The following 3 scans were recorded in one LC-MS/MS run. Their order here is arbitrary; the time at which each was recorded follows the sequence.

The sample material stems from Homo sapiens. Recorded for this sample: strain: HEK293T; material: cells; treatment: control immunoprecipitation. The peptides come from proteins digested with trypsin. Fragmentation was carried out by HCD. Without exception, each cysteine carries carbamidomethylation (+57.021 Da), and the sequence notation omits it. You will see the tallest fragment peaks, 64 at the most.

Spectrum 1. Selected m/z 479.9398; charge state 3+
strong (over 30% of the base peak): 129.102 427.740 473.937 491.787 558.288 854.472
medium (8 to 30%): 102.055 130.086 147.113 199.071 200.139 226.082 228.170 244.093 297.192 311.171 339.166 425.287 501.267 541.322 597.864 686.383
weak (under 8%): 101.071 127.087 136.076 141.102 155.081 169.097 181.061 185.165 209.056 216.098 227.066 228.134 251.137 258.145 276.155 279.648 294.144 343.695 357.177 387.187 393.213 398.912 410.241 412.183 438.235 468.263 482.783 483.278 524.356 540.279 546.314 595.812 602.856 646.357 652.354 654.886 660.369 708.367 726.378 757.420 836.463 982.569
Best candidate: ENIVKPAKGPQEK 0.99
Ion assignments: 147.113 is y1; 276.155 is y2; 501.267 is y4; 251.137 is y4 2+; 558.288 is y5; 279.648 is y5 2+; 686.383 is y6; 343.695 is y6 2+; 757.420 is y7; 854.472 is y8; 427.740 is y8 2+; 982.569 is y9; 491.787 is y9 2+; 541.322 is y10 2+; 597.864 is y11 2+; 398.912 is y11 3+; 654.886 is y12 2+; 244.093 is b2; 357.177 is b3; 646.357 is b12 2+; 129.102 is y1-H2O; 130.086 is y1-NH3; 258.145 is y2-H2O; 387.187 is y3-NH3; 540.279 is y5-H2O; 836.463 is y8-H2O; 482.783 is y9-H2O 2+; 483.278 is y9-NH3 2+; 226.082 is b2-H2O; 227.066 is b2-NH3; 339.166 is b3-H2O; 438.235 is b4-H2O; 102.055 is a1; 216.098 is a2; 473.937 is precursor-H2O 3+; 127.087 is internal-GP-CO; 141.102 is internal-PA-CO; 155.081 is internal-GP; 169.097 is internal-PA; 200.139 is internal-AK; 228.134 is internal-NI; 228.170 is internal-VK; 297.192 is internal-KPA; 412.183 is internal-GPQE; 425.287 is internal-KPAK; 101.071 is Imm-Q
Elution time: 11.8 minutes

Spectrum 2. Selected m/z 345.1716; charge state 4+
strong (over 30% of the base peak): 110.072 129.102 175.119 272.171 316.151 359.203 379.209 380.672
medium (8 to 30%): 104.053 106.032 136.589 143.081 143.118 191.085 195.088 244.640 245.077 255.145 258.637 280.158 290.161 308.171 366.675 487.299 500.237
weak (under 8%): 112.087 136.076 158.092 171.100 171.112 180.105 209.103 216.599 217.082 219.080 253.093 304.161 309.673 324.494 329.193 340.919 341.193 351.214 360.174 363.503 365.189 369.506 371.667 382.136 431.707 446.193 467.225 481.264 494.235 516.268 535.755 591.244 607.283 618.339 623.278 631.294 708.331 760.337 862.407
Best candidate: HGLAHDEMKSPR 0.90
Ion assignments: 175.119 is y1; 272.171 is y2; 136.589 is y2 2+; 359.203 is y3; 180.105 is y3 2+; 487.299 is y4; 618.339 is y5; 309.673 is y5 2+; 862.407 is y7; 431.707 is y7 2+; 500.237 is y8 2+; 535.755 is y9 2+; 195.088 is b2; 308.171 is b3; 379.209 is b4; 516.268 is b5; 258.637 is b5 2+; 631.294 is b6; 316.151 is b6 2+; 760.337 is b7; 380.672 is b7 2+; 446.193 is b8 2+; 369.506 is b10 3+; 158.092 is y1-NH3; 255.145 is y2-NH3; 341.193 is y3-H2O; 171.100 is y3-H2O 2+; 365.189 is y6-H2O 2+; 290.161 is b3-H2O; 371.667 is b7-H2O 2+; 351.214 is a4; 340.919 is precursor-NH3 4+; 143.118 is internal-GL-CO; 171.112 is internal-GL; 209.103 is internal-AH; 217.082 is internal-DE-CO; 245.077 is internal-DE; 253.093 is internal-HD; 382.136 is internal-HDE; 104.053 is Imm-M; 110.072 is Imm-H; 112.087 is Imm-R-NH3
Elution time: 10.8 minutes

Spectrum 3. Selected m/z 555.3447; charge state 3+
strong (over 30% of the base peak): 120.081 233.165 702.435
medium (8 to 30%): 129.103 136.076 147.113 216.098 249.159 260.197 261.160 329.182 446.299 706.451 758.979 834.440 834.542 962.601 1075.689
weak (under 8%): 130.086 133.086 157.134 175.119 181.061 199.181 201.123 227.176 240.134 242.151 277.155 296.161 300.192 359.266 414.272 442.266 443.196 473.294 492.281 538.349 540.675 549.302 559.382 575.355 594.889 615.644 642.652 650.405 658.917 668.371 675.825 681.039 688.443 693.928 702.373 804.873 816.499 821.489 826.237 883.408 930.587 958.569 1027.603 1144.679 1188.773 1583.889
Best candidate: FLSQLIQKFISVLK 0.99
Ion assignments: 147.113 is y1; 260.197 is y2; 359.266 is y3; 446.299 is y4; 559.382 is y5; 706.451 is y6; 834.542 is y7; 962.601 is y8; 1075.689 is y9; 538.349 is y9 2+; 1188.773 is y10; 594.889 is y10 2+; 658.917 is y11 2+; 702.435 is y12 2+; 758.979 is y13 2+; 261.160 is b2; 958.569 is b8; 129.103 is y1-H2O; 130.086 is y1-NH3; 688.443 is y6-H2O; 473.294 is y8-NH3 2+; 650.405 is y11-NH3 2+; 693.928 is y12-NH3 2+; 233.165 is a2; 199.181 is internal-LI-CO; 201.123 is internal-LS; 216.098 is internal-SQ; 227.176 is internal-LI; 242.151 is internal-QL; 300.192 is internal-ISV; 329.182 is internal-LSQ; 442.266 is internal-LSQL; 120.081 is Imm-F
Elution time: 44.6 minutes